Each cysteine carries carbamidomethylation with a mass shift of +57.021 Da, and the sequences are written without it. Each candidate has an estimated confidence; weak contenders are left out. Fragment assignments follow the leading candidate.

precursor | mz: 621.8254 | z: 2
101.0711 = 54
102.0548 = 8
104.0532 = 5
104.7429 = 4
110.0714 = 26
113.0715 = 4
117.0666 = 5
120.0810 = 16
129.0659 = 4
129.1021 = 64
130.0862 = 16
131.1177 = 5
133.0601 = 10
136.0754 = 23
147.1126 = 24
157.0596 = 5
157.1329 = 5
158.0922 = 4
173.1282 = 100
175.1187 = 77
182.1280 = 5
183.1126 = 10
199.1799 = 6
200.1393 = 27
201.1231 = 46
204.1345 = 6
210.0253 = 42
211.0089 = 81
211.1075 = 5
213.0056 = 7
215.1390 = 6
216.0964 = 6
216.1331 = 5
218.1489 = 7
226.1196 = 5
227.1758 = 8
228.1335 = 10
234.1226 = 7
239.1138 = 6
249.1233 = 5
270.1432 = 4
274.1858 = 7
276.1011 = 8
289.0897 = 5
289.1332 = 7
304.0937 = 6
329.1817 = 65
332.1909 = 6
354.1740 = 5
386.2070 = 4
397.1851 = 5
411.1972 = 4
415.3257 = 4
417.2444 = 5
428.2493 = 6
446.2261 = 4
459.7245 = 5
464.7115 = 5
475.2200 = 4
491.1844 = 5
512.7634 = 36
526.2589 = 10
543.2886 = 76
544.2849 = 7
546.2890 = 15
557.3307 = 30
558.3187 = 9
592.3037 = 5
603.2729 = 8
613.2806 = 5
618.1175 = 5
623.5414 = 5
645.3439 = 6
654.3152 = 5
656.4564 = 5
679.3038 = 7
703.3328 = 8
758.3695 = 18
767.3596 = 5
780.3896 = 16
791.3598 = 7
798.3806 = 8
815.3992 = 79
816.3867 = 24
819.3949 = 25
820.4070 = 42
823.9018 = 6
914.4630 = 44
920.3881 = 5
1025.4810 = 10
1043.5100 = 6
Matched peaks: 147.1126: y1 +K, 218.1489: y2 +A, 332.1909: y3 +N, 543.2886: y5 +PN, 758.3695: y7 +SQ, 815.3992: y8 +G, 914.4630: y9 +V, 201.1231: b2 +SI, 329.1817: b3 +Q, 428.2493: b4 +V, 129.1021: y1-H2O, 130.0862: y1-NH3, 200.1393: y2-H2O, 526.2589: y5-NH3, 654.3152: y6-NH3, 798.3806: y8-NH3, 512.7634: y10-H2O(2+), 183.1126: b2-H2O, 780.3896: b8-NH3, 173.1282: a2, 397.1851: internal PNNA, 101.0711: imm(Q)
Best candidate: SIQVGSQPNNAK (99%)
Monoisotopic mass: 1241.6364 Da; Cleavages seen: 8 of 11; Protein: RNA-binding protein 43 (RBM43, Q6ZSC3); Species: Homo sapiens

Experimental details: The sample analysed here came from Homo sapiens. Sample details: strain: primary erythroid progenitor (CFU-E) cells; material: whole cell lysate; clinical group: healthy donor; treatment: unstimulated, growth factor deprived; method: label-free LC-MS/MS, Q Exactive. Enzyme: trypsin. Fragmented by HCD.